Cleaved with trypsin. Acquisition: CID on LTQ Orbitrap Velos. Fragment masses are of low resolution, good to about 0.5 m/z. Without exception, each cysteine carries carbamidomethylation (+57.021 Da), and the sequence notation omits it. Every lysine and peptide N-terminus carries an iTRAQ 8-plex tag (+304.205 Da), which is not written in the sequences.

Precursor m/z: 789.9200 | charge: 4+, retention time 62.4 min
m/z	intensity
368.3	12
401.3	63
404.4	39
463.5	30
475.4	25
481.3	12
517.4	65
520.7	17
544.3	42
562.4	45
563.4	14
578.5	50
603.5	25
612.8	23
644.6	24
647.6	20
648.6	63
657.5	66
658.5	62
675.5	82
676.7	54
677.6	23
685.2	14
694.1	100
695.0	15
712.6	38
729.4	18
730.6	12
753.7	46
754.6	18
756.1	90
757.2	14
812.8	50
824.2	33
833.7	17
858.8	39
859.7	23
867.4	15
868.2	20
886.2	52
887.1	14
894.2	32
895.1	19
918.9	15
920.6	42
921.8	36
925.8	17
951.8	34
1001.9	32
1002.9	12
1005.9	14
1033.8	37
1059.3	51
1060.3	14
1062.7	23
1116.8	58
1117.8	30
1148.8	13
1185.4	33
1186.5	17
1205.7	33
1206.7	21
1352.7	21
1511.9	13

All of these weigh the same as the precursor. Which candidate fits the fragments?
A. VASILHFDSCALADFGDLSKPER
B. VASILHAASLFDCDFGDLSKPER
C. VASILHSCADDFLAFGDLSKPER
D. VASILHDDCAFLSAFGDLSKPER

D: VASILHDDCAFLSAFGDLSKPER. Looking at matched b and y ions, we get 24 for A, 23 for B, 24 for C and 35 for D.

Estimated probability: 99%
Explained peaks:
  401.3 y3
  404.4 b1
  463.5 b6 2+
  475.4 b2
  517.4 y6 2+
  520.7 b7 2+
  562.4 b3
  563.4 b3 M+1
  578.5 b8 2+
  603.5 y8 2+
  657.5 b4-H2O
  675.5 b4
  694.1 b10 2+
  712.6 y10 2+
  756.1 y11 2+
  812.8 y12 2+
  824.2 b12 2+
  833.7 y4
  867.4 b13 2+
  886.2 y13 2+
  920.6 y5
  1001.9 y15 2+
  1033.8 y6
  1059.3 y16 2+
  1062.7 b17 2+
  1116.8 y17 2+
  1148.8 y7
  1185.4 y18 2+
  1205.7 y8
  1206.7 y8 M+1